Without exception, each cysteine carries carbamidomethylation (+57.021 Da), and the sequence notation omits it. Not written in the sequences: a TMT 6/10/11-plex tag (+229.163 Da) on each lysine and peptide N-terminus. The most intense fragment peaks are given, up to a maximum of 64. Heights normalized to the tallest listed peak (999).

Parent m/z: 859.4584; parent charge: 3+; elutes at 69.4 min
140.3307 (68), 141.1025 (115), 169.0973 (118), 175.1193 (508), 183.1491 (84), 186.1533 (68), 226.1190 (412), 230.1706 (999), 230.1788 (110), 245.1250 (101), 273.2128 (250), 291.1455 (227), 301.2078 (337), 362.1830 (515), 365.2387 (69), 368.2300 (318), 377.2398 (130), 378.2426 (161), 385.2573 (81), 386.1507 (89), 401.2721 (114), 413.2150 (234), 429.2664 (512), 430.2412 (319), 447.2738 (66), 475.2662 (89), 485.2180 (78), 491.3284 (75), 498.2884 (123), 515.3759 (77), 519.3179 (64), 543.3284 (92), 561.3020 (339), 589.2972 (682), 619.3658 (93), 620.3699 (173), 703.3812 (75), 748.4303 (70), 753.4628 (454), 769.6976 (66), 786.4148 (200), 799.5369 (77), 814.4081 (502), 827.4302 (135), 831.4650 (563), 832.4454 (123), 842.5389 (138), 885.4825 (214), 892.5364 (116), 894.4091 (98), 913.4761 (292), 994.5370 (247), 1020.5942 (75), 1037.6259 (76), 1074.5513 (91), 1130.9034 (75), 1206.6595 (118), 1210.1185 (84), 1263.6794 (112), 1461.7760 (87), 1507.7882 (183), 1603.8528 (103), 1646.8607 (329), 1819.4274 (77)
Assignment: AQCPQVPASQNEQRPLLPASR
Confidence: confident
PTMs: only the fixed ones; Chemical formula: C106[13C]4H183N34[15N]O34S; Calculated mass: 2575.3492 Da; Intensity explained: 67%; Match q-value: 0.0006; Termini: one end was not made by the enzyme
Ions assigned: 175.1193 (y1+ +R), 430.2412 (y4+ +PAS), 543.3284 (y5+ +L), 753.4628 (y7+ +PL), 1037.6259 (y9+ +QR), 519.3179 (y9++), 832.4454 (y15++), 994.5370 (y18++ +PQV), 1074.5513 (y19++ +C), 301.2078 (b1+ +A), 429.2664 (b2+ +Q), 589.2972 (b3+ +C), 814.4081 (b5+ +PQ), 913.4761 (b6+ +V), 245.1250 (y2-NH3+), 413.2150 (y4-NH3+), 368.2300 (y7-H2O++), 892.5364 (y8-NH3+), 1020.5942 (y9-NH3+), 1263.6794 (y11-NH3+), 1646.8607 (y15-NH3+), 273.2128 (a1+), 401.2721 (a2+), 561.3020 (a3+), 786.4148 (a5+), 885.4825 (a6+), 141.1025 (PA-CO internal), 169.0973 (PA internal), 226.1190 (PQ internal), 386.1507 (QCP internal), 485.2180 (CPQV internal), 230.1706 (cleaved tag)

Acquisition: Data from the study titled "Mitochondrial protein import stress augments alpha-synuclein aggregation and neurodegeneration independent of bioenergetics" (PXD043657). Source species: Mus musculus. Conditions of this sample: material: spinal cord, Triton X-100 insoluble fraction; extract: 0.5% Triton X-100 insoluble fraction. The proteins underwent trypsin digestion. What were the spectra measured on? Orbitrap Fusion Lumos.